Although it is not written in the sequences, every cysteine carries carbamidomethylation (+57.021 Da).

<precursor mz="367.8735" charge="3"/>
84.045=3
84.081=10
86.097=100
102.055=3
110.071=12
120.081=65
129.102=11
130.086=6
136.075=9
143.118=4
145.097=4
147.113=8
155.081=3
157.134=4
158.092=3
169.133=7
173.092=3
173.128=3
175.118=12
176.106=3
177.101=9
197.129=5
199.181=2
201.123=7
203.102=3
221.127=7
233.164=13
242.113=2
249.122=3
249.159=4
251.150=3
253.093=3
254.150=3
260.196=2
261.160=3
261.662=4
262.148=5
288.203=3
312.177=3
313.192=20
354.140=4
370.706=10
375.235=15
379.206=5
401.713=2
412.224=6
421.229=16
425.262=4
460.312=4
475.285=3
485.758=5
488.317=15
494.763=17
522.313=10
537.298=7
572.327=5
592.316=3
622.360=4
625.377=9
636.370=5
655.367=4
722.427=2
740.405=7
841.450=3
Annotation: 175.12 y1+ +R, 262.15 y2+ +S, 375.24 y3+ +L, 488.32 y4+ +L, 625.38 y5+ +H, 313.19 y5++, 740.41 y6+ +D, 370.71 y6++, 841.45 y7+ +T, 421.23 y7++, 494.76 y8++ +F, 261.16 b2+ +IF, 158.09 y1-NH3+, 412.22 y7-H2O++, 485.76 y8-H2O++, 233.16 a2+, 173.13 int. LS-CO, 201.12 int. LS, 221.13 int. FT-CO, 249.12 int. FT, 251.15 int. HL, 253.09 int. DH, 354.14 int. TDH, 86.10 imm. L/I, 110.07 imm. H, 120.08 imm. F
Top candidate: IFTDHLLSR (confidence 99%)
Formula: C50H80N14O14
Calculated mass: 1100.5978 Da
Cleavages seen: 8 of 8
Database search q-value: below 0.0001
Protein match: Replication protein A subunit (A0A7M7PZZ0)
Residues: 589-597

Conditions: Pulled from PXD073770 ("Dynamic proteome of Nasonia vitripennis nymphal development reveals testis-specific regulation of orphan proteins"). The sample was taken from Nasonia vitripennis. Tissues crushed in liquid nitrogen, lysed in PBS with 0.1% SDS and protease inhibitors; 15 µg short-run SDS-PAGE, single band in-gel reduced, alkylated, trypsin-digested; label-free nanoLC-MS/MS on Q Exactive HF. Peptides were produced with trypsin as the protease. What were the spectra measured on? Q Exactive HF.